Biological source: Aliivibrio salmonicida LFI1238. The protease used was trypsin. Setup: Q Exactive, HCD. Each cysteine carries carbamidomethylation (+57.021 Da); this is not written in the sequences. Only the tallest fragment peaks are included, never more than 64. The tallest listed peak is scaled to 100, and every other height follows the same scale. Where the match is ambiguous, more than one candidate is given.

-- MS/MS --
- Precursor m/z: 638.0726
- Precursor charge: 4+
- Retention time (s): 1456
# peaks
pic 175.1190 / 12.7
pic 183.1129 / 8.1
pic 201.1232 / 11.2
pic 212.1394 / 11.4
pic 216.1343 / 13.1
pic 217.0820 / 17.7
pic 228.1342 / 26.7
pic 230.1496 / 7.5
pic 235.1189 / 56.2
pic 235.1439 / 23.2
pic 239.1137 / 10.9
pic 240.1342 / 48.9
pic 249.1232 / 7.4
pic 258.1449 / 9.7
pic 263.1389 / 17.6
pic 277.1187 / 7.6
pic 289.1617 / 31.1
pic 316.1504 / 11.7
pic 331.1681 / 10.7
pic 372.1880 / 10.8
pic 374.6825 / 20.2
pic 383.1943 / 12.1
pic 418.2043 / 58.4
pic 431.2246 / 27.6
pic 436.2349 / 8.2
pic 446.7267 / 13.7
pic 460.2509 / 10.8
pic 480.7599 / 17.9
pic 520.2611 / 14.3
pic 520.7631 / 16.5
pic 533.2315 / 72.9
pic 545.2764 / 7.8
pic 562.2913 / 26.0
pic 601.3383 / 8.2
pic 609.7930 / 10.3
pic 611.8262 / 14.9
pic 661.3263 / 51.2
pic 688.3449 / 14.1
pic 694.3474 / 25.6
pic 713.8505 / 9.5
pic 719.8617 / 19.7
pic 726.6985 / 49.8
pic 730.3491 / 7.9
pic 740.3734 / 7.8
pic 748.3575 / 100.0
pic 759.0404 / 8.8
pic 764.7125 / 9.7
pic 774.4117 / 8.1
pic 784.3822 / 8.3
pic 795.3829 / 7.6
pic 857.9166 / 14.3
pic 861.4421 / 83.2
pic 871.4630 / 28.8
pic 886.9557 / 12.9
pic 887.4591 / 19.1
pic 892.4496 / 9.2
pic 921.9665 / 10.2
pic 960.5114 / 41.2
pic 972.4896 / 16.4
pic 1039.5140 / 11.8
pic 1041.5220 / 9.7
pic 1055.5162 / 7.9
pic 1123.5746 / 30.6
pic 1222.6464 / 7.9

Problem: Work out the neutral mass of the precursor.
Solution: Mass (neutral) 2548.261 Da, computed as (m/z − 1.00728) × 4.

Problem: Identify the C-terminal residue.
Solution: R (arginine).

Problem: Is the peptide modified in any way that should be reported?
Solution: No, nothing to report.

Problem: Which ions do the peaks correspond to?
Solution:
748.3575 → y7
861.4421 → y8
533.2315 → y5
418.2043 → y4
235.1189 → internal PH
661.3263 → y6
726.6985 → y19^3
240.1342 → b3-18
960.5114 → y9
289.1617 → y3
1123.5746 → y10
431.2246 → y8^2
228.1342 → internal IN
562.2913 → y10^2
694.3474 → y18^3
235.1439 → internal VY-28
374.6825 → y7^2
719.8617 → y13^2
480.7599 → y9^2
217.0820 → internal ES
263.1389 → internal VY
972.4896 → y17^2
611.8262 → y11^2
857.9166 → y15^2
216.1343 → internal SK
175.1190 → y1
316.1504 → internal SEV
201.1232 → internal SI
239.1137 → internal HT
372.1880 → b4
331.1681 → y6^2
921.9665 → y16^2
258.1449 → b3
764.7125 → y20^3
713.8505 → b13^2
892.4496 → b16-18^2
784.3822 → y14^2
183.1129 → internal SI-18
730.3491 → y7-18
1222.6464 → y11
740.3734 → internal PHTKFE
795.3829 → b14^2
277.1187 → internal FE
230.1496 → a3
249.1232 → internal FE-28

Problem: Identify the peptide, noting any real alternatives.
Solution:
1. GSINPHTKFESEVYVLSKDEGGR: 0.99

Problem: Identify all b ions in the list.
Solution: b3, b4, b13 and b14.